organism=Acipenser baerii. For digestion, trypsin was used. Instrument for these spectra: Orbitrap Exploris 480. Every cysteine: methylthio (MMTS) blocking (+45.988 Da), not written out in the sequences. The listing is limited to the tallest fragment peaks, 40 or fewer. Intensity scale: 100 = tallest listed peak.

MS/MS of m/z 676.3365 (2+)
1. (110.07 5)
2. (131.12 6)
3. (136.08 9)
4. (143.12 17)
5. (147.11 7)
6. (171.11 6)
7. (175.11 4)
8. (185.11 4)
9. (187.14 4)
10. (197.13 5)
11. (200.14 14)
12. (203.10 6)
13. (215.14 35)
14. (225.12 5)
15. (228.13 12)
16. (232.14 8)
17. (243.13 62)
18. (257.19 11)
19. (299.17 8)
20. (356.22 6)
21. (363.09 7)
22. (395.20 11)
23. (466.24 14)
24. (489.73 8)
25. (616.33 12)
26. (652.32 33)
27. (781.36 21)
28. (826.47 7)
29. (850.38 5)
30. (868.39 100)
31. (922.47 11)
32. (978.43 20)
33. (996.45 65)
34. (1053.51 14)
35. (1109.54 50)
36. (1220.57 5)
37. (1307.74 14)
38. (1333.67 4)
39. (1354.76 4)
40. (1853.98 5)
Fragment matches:
| m/z | ion |
|---|---|
| 868.39 | y7 |
| 996.45 | y8 |
| 243.13 | b2 |
| 1109.54 | y9 |
| 215.14 | a2 |
| 652.32 | y5 |
| 781.36 | y6 |
| 466.24 | y4 |
| 395.20 | y3 |
| 136.08 | Y immonium |
| 232.14 | y2 |
| 489.73 | y8-H2O 2+ |
| 356.22 | b3 |
| 1220.57 | y10-H2O |
| 225.12 | b2-H2O |
Top candidate: LEIQSEWAYGR
Match confidence: 0.99
Modified residues: none; Molecular formula: C61H90N16O19; Calculated monoisotopic mass: 1350.6568 Da; Matched intensity: 67%; Bond coverage: 8 of 10; From protein: peptidylprolyl isomerase (FKBP3, A0AAD8CXZ1); Order not fixed by the main ion series: L1-E2, G10-R11